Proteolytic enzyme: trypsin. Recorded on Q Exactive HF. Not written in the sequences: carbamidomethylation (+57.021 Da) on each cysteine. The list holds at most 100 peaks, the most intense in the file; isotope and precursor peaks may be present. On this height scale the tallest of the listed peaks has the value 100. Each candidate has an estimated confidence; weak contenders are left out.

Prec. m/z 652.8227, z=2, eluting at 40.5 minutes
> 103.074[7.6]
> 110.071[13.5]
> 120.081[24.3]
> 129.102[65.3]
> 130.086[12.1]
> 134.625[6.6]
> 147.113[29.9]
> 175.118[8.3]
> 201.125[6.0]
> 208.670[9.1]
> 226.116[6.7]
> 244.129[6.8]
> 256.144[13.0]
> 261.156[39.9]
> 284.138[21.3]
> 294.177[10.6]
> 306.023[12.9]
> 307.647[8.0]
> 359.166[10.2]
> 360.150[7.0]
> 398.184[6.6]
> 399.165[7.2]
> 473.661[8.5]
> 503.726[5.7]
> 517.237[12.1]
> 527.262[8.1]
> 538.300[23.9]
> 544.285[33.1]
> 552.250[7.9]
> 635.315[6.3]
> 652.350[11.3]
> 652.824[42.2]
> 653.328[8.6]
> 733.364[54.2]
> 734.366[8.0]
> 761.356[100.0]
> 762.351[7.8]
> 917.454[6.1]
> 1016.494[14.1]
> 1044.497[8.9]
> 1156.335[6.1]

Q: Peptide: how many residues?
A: It contains 11 residues.

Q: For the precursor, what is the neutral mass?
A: 1303.631 Da = 2 × (m/z − 1.00728).

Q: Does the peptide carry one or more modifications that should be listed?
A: No, none to report.

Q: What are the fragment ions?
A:
147.11 → y1
261.16 → y2
544.29 → y4
359.17 → b3
517.24 → b5
307.65 → b6 2+
761.36 → b7
1044.50 → b9
129.10 → y1-H2O
130.09 → y1-NH3
244.13 → y2-NH3
527.26 → y4-NH3
398.18 → b4-H2O
399.17 → b4-NH3
733.36 → a7
1016.49 → a9
652.82 → prec 2+
256.14 → internal PW-CO
284.14 → internal PW
120.08 → imm F
653.33 → prec 2+ isotope
734.37 → a7 isotope

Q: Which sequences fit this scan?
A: RSDGTPFPWNK (firm, 99%)

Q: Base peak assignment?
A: The peak at m/z 761.356 belongs to b7, i.e. the first 7 residues (RSDGTPF), charge 1+.

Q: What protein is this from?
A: Endoplasmic reticulum aminopeptidase 1 (ERAP1, Q9NZ08), residues 41 to 51.

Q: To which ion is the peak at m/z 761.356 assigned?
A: Identity of m/z 761.356: b7 - the first 7 residues (RSDGTPF), charge 1+.

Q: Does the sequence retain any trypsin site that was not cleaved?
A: 1 in total, after R1.